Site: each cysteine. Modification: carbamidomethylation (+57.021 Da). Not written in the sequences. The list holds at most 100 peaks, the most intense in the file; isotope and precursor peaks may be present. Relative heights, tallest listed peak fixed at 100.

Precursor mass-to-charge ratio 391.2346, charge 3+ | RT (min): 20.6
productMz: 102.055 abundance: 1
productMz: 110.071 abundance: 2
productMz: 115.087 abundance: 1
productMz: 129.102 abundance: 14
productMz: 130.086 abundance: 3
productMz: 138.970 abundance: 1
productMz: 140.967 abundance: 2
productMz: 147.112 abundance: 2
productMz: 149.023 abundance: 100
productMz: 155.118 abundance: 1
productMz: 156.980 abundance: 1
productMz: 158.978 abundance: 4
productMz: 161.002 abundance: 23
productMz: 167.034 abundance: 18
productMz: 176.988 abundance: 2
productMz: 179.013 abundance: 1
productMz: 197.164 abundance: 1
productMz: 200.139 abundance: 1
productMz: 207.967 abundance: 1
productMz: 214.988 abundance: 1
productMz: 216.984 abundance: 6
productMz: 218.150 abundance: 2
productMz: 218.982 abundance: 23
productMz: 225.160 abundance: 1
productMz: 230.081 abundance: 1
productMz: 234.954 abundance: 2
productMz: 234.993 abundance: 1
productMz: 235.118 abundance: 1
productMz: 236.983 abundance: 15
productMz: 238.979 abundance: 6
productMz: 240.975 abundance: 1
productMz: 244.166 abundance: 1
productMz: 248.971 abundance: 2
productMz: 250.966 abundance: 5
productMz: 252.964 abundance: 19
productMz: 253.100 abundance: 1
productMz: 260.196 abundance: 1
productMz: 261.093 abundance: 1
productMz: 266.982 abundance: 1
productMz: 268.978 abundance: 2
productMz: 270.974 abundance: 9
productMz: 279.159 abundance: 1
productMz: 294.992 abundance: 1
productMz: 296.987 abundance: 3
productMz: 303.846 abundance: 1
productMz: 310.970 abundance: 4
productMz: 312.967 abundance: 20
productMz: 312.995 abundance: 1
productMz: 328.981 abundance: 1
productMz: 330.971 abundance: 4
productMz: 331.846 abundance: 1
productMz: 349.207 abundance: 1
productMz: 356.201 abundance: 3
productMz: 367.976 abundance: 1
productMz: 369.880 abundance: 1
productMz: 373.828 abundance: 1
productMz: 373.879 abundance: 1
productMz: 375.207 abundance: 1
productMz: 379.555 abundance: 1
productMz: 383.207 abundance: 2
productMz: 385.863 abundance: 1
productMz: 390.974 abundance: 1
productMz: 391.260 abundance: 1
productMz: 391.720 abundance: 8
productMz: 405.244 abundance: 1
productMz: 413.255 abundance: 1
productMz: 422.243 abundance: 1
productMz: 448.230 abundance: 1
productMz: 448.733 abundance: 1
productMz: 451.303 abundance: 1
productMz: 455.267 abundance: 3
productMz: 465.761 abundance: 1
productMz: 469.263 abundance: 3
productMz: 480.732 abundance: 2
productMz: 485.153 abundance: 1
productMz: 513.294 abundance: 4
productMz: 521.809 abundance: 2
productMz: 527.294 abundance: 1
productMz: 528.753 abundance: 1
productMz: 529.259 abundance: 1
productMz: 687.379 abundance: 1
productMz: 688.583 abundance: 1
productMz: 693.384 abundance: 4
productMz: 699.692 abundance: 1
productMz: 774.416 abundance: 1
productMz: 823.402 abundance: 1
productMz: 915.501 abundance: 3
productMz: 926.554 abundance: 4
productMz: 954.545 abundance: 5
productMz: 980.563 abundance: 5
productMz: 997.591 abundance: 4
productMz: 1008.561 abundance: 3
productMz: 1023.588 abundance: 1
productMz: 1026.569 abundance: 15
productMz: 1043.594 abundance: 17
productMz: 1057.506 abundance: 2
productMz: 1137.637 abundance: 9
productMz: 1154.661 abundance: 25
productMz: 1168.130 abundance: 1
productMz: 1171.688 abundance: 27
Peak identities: 147.112 [y1]; 218.150 [y2]; 687.379 [y6]; 774.416 [y7]; 465.761 [y8++]; 1043.594 [y9]; 413.255 [b7++]; 954.545 [b8]; 513.294 [b9++]; 129.102 [y1-H2O]; 130.086 [y1-NH3]; 200.139 [y2-H2O]; 1026.569 [y9-NH3]; 225.160 [b2-NH3]; 469.263 [b8-NH3++]; 1008.561 [b9-NH3]; 926.554 [a8]; 1171.688 [prec]; 102.055 [E immonium]
First choice: KIRSSPREAK
Posterior probability: 0.90
Lower-ranked matches: n/a
PTMs: none; Explained intensity: 22%; Bonds covered: 7 of 9; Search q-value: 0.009; Protein match: Nuclear ubiquitous casein and cyclin-dependent kinase substrate 1 (NUCKS1, Q9H1E3); Protein's organism: Homo sapiens; Precursor neutral mass: 1170.682 Da; Order not fixed by the main ion series: S5-R7

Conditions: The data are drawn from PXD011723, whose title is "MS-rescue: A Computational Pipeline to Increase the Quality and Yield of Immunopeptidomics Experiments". Source organism: Homo sapiens. The peptides were analyzed without enzymatic digestion. Analysis was carried out on Orbitrap Fusion Lumos.